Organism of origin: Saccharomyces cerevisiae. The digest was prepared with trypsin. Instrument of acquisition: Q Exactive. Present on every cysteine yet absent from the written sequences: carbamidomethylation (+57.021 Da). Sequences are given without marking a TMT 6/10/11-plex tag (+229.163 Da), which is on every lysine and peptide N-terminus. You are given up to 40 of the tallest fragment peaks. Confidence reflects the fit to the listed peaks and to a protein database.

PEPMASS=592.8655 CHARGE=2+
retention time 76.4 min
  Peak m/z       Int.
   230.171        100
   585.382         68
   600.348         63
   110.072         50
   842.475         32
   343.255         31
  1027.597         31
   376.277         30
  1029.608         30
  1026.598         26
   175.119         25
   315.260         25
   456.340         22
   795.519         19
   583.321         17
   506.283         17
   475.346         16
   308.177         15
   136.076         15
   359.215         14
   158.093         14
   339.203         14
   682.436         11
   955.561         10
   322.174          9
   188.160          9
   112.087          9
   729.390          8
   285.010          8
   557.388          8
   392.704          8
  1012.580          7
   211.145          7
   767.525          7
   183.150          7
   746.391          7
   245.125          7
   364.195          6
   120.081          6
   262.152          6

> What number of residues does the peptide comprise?
Residue count: 8.

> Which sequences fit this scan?
IIEPLQSR
Certainty: 99%

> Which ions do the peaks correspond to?
ion	m/z
immonium R-NH3	112.087
y_1-NH3	158.093
y_1	175.119
int PL-CO	183.150
int PL	211.145
tag ion	230.171
y_2-NH3	245.125
y_2	262.152
a_1	315.260
int PLQ	339.203
b_1	343.255
b_2	456.340
a_3	557.388
y_5-NH3	583.321
b_3	585.382
y_5	600.348
b_4	682.436
y_6	729.390
a_5	767.525
b_5	795.519
y_7	842.475

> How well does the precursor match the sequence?
Theoretical m/z 592.8637; mass error +3.1 ppm.

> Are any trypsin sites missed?
None were missed.

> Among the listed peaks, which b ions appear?
b1, b2, b3, b4 and b5.

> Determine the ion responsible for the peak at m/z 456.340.
m/z 456.340: b_2, the first 2 residues (II), charge 1+.